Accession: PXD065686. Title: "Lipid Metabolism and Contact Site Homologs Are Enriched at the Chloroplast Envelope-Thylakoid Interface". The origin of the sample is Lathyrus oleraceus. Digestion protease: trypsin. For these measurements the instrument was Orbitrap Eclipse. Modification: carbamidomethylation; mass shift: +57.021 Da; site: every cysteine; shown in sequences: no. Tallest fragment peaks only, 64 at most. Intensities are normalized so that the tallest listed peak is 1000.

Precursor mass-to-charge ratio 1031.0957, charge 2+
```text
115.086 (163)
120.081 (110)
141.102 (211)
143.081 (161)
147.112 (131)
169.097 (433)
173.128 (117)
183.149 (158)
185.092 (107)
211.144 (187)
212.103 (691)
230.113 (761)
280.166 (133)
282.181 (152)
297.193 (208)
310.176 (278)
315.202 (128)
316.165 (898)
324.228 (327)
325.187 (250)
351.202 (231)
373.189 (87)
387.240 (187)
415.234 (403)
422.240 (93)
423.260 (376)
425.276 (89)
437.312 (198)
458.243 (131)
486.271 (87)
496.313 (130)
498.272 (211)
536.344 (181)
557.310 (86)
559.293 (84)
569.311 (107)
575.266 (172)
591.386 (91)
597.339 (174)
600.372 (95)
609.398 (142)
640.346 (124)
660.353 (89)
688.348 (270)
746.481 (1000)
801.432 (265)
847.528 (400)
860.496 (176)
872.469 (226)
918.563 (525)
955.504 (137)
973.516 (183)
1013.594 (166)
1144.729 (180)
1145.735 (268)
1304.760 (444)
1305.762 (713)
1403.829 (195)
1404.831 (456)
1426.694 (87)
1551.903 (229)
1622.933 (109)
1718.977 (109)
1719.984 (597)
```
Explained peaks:
147.112 y1 +K
310.176 y2 +Y
423.260 y3 +L
536.344 y4 +I
746.481 y6 +PL
847.528 y7 +T
918.563 y8 +A
1144.729 y10 +LL
1304.760 y11 +C
1403.829 y12 +V
1718.977 y15 +PAF
143.081 b2 +AA
230.113 b3 +S
212.103 b3-H2O
325.187 b4-H2O
422.240 b5-H2O
640.346 b7-H2O
115.086 a2
282.181 int LPA
316.165 int PAF
324.228 int PLI
373.189 int VCL
415.234 int PAFV
425.276 int TPLI
437.312 int PLIL
458.243 int CLLA
486.271 int VCLL
575.266 int PAFVC
600.372 int PLILY
688.348 int PAFVCL
120.081 imm F
Call: AASLPAFVCLLATPLILYK
Reliability: 99%
Alternative assignments: none
Modifications: only the fixed ones
Elemental formula: C99H161N21O24S
Calculated mass: 2060.1744 Da
Intensity explained: 57%
Cleavages seen: 13 of 18